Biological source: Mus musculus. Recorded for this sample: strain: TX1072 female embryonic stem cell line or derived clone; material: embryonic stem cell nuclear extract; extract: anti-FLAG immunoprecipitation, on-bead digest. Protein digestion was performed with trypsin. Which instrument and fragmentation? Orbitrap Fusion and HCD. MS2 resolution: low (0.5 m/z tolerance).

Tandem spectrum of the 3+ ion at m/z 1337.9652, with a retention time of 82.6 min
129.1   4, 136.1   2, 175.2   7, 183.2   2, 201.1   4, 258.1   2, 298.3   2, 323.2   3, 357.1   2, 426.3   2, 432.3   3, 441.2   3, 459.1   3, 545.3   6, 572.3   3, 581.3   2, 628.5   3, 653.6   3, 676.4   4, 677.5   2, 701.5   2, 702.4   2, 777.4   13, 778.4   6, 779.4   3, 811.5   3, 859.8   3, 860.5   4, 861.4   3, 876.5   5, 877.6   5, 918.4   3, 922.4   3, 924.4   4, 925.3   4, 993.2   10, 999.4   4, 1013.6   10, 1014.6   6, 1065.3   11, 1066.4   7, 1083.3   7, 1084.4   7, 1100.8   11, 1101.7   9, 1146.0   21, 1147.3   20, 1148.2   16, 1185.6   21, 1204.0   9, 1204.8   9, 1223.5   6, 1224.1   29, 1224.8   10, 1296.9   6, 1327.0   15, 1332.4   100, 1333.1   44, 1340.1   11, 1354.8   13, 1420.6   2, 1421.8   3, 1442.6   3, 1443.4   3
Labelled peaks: y1 +R at 175.2, y3 +QE at 432.3, y4 +L at 545.3, y5 +M at 676.4, y6 +T at 777.4, y7 +V at 876.5, y8 +H at 1013.6, y10^2+ +YE at 653.6, y11 +D at 1420.6, y16^2+ at 993.2, y18^2+ +GS at 1065.3, y19^2+ +A at 1100.8, y25^2+ at 1442.6, b4 at 459.1, b5 +L at 572.3, b6 +E at 701.5, b21^2+ at 1204.0, y23-18^2+ at 1333.1, b4-18 at 441.2, b7-18 at 811.5, a2 at 201.1, immonium Y at 136.1, y5 iso1 at 677.5, y6 iso1 at 778.4, y8 iso1 at 1014.6
Rank 1: EVDDLEQWIAEREVVAGSHELGQDYEHVTMLQER as its M+1 isotope [moderate] / EVDDLEQ(deam)WIAEREVVAGSHELGQDYEHVTMLQER [very low] / EVDDLEQWIAEREVVAGSHELGQ(deam)DYEHVTMLQER [very low] / EVDDLEQWIAER(cit)EVVAGSHELGQDYEHVTMLQER [very low]